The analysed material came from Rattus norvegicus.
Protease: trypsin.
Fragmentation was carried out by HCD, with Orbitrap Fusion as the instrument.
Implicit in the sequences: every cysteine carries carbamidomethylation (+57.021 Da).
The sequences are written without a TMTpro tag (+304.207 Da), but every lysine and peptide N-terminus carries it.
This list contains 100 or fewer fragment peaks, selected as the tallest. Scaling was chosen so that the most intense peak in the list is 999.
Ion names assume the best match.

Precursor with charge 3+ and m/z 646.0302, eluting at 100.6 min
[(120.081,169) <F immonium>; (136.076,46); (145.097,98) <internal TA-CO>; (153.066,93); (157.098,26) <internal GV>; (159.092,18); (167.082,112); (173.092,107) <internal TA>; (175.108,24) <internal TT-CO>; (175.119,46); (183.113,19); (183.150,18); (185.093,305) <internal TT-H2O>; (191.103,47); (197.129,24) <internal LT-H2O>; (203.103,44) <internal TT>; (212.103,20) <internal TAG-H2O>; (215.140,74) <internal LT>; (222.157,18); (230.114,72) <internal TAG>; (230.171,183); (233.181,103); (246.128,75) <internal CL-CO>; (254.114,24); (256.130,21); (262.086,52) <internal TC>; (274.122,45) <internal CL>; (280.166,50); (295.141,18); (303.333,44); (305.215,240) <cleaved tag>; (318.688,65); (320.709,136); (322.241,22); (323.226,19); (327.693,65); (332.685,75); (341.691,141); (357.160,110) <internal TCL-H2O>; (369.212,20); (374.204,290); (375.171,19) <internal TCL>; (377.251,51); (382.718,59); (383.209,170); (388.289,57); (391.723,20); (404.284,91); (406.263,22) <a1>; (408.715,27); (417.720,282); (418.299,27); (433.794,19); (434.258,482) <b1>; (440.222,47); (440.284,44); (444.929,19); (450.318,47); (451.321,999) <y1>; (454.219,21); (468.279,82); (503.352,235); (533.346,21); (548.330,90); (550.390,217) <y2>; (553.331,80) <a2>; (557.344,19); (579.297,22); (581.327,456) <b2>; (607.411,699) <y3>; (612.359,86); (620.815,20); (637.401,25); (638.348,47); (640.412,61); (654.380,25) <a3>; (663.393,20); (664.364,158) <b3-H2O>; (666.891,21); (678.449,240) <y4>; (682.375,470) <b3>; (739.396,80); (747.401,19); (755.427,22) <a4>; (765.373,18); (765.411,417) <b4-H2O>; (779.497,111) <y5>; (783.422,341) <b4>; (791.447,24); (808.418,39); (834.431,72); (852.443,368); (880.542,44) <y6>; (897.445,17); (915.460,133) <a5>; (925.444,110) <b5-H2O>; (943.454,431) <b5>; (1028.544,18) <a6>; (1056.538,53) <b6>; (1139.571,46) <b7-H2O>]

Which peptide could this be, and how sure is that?
EFTTCLTTAGVK
Probability: 99%
Not ruled out: -

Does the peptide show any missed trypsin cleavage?
No missed cleavages.

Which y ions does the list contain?
y1, y2, y3, y4, y5 and y6.